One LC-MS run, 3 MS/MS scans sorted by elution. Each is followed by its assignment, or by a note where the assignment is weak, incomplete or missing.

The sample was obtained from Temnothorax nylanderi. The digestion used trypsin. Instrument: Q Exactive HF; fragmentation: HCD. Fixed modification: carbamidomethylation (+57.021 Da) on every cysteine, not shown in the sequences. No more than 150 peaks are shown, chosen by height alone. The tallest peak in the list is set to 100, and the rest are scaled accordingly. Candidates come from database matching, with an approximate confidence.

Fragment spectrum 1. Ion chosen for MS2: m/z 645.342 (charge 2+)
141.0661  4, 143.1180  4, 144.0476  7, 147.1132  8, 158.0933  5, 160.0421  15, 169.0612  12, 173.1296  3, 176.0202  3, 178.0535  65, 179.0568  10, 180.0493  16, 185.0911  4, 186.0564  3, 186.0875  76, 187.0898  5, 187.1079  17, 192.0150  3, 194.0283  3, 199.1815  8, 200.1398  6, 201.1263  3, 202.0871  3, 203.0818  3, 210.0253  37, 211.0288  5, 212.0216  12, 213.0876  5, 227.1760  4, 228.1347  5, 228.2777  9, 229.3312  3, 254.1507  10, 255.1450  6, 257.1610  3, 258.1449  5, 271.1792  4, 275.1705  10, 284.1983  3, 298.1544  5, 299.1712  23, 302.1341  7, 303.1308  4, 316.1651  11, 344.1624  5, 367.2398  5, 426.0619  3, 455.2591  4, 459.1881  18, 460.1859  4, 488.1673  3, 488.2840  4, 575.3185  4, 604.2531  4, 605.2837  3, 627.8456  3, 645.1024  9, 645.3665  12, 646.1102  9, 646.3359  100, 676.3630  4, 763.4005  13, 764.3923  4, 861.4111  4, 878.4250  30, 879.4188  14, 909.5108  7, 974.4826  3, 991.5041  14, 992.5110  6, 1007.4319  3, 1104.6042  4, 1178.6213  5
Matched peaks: y1+ at 147.1132, y2+ at 275.1705, y4+ at 488.2840, y5+ at 575.3185, y6+ at 676.3630, y7+ at 763.4005, y8+ at 878.4250, y9+ at 991.5041, y10+ at 1104.6042, b2+ at 186.0875, b3+ at 299.1712, y2-H2O+ at 257.1610, y2-NH3+ at 258.1449, y8-NH3+ at 861.4111, y9-NH3+ at 974.4826, b2-NH3+ at 169.0612, a2+ at 158.0933, a3+ at 271.1792, int TSN at 303.1308, b2+ M+1 at 187.0898, y9+ M+1 at 992.5110
Proposed sequence: ANLLDSTSNVQK, leaning
Measured neutral mass: 1288.669 Da

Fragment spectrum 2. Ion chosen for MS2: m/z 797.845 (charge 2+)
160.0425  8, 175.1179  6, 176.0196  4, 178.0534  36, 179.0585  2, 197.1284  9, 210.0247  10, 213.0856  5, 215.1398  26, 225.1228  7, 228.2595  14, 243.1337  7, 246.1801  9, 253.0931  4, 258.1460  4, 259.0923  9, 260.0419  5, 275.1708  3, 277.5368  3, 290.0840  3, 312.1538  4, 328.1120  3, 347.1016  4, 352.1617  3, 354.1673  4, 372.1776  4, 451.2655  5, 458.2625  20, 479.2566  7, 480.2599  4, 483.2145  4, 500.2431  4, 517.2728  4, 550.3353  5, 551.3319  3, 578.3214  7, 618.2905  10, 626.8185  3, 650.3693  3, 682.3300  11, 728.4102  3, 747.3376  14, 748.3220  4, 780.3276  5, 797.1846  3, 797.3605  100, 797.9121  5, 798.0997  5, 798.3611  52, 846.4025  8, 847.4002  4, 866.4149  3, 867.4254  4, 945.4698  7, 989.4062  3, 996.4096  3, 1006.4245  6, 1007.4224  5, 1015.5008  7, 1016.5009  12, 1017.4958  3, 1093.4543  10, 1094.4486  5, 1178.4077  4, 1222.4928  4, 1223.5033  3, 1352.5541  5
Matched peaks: y2+ at 246.1801, y4+ at 458.2625, y5+ at 618.2905, y6+ at 747.3376, y7+ at 846.4025, y8+ at 1006.4245, y9+ at 1093.4543, y10+ at 1222.4928, b2+ at 243.1337, b3+ at 372.1776, y8-NH3+ at 989.4062, b2-H2O+ at 225.1228, b3-H2O+ at 354.1673, b4-H2O+ at 483.2145, a2+ at 215.1398, int PDV at 312.1538, y7+ M+1 at 847.4002, y8+ M+1 at 1007.4224, y9+ M+1 at 1094.4486, y10+ M+1 at 1223.5033
Proposed sequence: ELEESCVECPDVK via the M+1 peak, confident
Theoretical neutral mass: 1592.6698 Da
Measured neutral mass: 1593.675 Da (M+1 peak)
Residues the ladder does not order: E1-L2, P10-D11, V12-K13

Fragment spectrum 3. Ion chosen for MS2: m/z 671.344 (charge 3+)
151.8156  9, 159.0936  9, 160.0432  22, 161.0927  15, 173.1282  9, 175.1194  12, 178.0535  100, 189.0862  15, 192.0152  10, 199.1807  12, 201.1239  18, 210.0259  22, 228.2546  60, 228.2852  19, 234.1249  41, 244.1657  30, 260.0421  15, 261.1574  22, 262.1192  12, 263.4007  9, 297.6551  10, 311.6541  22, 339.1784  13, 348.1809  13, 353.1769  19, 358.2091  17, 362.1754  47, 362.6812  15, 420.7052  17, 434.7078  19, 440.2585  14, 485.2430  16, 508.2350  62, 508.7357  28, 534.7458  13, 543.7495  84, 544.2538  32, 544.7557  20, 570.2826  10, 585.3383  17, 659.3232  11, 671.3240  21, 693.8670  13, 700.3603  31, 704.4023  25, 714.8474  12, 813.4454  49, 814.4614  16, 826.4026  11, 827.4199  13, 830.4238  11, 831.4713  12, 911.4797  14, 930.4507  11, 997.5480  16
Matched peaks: y2+ at 244.1657, y3+ at 358.2091, y6+ at 585.3383, y7+ at 700.3603, y8+ at 813.4454, b4+ at 485.2430, b5++ at 311.6541, b6++ at 362.1754, b8++ at 508.2350, b9++ at 543.7495, b6-H2O++ at 353.1769, b7-H2O++ at 434.7078, b9-H2O++ at 534.7458, b8++ M+1 at 508.7357, b9++ M+1 at 544.2538, b9++ M+2 at 544.7557
Proposed sequence: M(+15.99)LLE(-18.01)HTYEAIIDAGVNPK, tentative; M(+15.99)ILE(-18.01)HTYEAIIDAGVNPK, doubtful; M(+15.99)LLEHT(-18.01)YEAIIDAGVNPK, doubtful; M(+15.99)LLEHTYE(-18.01)AIIDAGVNPK, doubtful
Measured neutral mass: 2011.010 Da